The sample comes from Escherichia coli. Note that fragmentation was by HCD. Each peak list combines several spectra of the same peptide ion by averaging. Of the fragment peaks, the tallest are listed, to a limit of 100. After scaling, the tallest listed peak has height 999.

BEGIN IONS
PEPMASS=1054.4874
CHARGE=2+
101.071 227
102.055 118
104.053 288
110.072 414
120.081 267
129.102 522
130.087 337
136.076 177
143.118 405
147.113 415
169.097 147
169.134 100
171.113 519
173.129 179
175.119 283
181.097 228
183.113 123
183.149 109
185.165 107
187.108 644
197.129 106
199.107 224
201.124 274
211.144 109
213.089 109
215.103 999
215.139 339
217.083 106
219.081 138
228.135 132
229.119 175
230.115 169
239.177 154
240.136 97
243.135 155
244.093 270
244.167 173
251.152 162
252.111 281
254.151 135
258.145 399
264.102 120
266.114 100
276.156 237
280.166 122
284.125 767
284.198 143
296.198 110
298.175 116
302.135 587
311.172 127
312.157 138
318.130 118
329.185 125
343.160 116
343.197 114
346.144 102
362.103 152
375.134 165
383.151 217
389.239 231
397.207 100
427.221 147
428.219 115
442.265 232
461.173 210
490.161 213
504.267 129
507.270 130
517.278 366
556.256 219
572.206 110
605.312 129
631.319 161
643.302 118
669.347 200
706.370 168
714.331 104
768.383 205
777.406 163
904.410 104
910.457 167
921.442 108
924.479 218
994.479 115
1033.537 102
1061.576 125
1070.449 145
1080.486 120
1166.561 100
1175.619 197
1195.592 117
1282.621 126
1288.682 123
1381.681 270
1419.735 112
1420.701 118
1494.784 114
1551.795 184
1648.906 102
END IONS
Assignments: b2 at 215.103, a2 at 187.108, y1-18 at 129.102, y1 at 147.113, immonium H at 110.072, y2-18 at 258.145, y1-17 at 130.087, immonium M at 104.053, immonium F at 120.081, y2 at 276.156, y3 at 389.239, immonium Q at 101.071, y8 at 924.479, internal DMDQ at 490.161, b4 at 461.173, y6 at 706.370, internal MDQ at 375.134, y7 at 777.406, internal DMD at 362.103, y4 at 504.267, y5 at 605.312, immonium E at 102.055, y12 at 1420.701, internal TTD at 318.130, internal DQV at 343.160, b5-17 at 572.206, b3 at 346.144
Assignment: VDMDQVMN(deam)HLFATTDLEK - very strong, 98%
Modifications: deamidation on N8; Molecular formula: C90H142N22O32S2; Theoretical neutral mass: 2106.9602 Da; Intensity explained: 36%; Bond coverage: 12 of 17; Species: Escherichia coli; Residues the ladder does not order: V1-D2, Q5-V6, M7-L10